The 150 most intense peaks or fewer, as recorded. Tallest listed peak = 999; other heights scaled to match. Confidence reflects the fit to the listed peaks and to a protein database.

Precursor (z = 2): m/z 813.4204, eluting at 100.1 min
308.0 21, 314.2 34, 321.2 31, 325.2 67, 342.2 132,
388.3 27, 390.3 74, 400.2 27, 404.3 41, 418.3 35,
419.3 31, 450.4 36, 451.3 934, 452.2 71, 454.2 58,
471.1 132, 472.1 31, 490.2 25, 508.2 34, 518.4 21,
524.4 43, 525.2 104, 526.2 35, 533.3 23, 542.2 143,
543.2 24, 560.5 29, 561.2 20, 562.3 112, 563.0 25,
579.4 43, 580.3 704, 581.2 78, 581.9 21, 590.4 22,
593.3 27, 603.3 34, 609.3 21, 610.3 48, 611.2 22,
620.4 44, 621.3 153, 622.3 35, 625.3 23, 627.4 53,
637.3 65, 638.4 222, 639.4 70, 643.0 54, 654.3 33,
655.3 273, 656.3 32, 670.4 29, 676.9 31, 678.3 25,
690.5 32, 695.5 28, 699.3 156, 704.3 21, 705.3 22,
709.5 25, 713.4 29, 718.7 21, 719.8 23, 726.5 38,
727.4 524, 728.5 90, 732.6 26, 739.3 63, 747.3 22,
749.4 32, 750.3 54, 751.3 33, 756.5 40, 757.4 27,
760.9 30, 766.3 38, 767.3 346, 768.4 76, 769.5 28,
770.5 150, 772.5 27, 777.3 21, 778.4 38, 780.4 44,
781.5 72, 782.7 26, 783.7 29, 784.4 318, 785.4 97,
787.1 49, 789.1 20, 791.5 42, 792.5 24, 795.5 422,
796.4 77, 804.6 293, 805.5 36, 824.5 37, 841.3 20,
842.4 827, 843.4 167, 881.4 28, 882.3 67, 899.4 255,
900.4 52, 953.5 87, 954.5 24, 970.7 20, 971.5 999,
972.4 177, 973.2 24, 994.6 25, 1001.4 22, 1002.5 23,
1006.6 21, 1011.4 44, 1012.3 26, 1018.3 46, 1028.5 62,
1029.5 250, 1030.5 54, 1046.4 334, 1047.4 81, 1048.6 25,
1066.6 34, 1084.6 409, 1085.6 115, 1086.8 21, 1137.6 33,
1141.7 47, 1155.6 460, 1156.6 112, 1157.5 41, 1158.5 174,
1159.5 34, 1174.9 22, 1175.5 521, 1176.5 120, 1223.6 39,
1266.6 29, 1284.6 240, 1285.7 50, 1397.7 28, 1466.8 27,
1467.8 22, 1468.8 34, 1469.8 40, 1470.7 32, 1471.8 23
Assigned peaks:
y(1)	451.3
y(2)	580.3
y(3)	727.4
y(4)	842.4
y(5)	971.5
y(6)	1084.6
y(7)	1155.6
y(8)	1284.6
y(9)	1397.7
y(9) 2+	699.3
b(3)	342.2
b(4)	471.1
b(5)	542.2
b(6)	655.3
b(7)	784.4
b(8)	899.4
b(9)	1046.4
b(10)	1175.5
y(2)-H2O	562.3
y(4)-H2O	824.5
y(5)-H2O	953.5
y(6)-H2O	1066.6
y(7)-H2O	1137.6
y(8)-H2O	1266.6
b(3)-NH3	325.2
b(4)-NH3	454.2
b(5)-NH3	525.2
b(6)-H2O	637.3
b(6)-NH3	638.4
b(7)-NH3	767.3
b(8)-H2O	881.4
b(8)-NH3	882.3
b(9)-H2O	1028.5
b(9)-NH3	1029.5
b(10)-NH3	1158.5
a(3)	314.2
parent-H2O 2+	804.6
y(1) isotope	452.2
b(4) isotope	472.1
b(5)-NH3 isotope	526.2
b(5) isotope	543.2
y(2) isotope	581.2
b(6)-NH3 isotope	639.4
b(6) isotope	656.3
y(3) isotope	728.5
b(7)-NH3 isotope	768.4
b(7) isotope	785.4
y(4) isotope	843.4
b(8) isotope	900.4
y(5) isotope	972.4
b(9)-NH3 isotope	1030.5
b(9) isotope	1047.4
y(6) isotope	1085.6
y(7) isotope	1156.6
b(10)-NH3 isotope	1159.5
b(10) isotope	1176.5
y(8) isotope	1285.7
Matches:
1. NNLEALEDFEK[TMTpro] (high, 99%)
Modifications: a TMTpro tag on K11
Elemental formula: C65[13C]7H113N15[15N]2O25
Calculated monoisotopic mass: 1624.8269 Da
Mass error: -0.4 ppm
Backbone bonds with an ion: 9 of 10
Precursor neutral mass: 1624.826 Da

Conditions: The sample comes from Homo sapiens. The sample: strain: HEK293; material: streptavidin pulldown of cell lysate; extract: biotinylated proteins (BASU proximity labelling, streptavidin enrichment); mixed conditions: ZIKV sfRNA-BoxB or control RNA motif, Zika virus or mock infection. Cleaved with trypsin. Spectra from Q Exactive HF, fragmentation method CID. Low-resolution MS/MS; allow 0.5 m/z on fragment masses.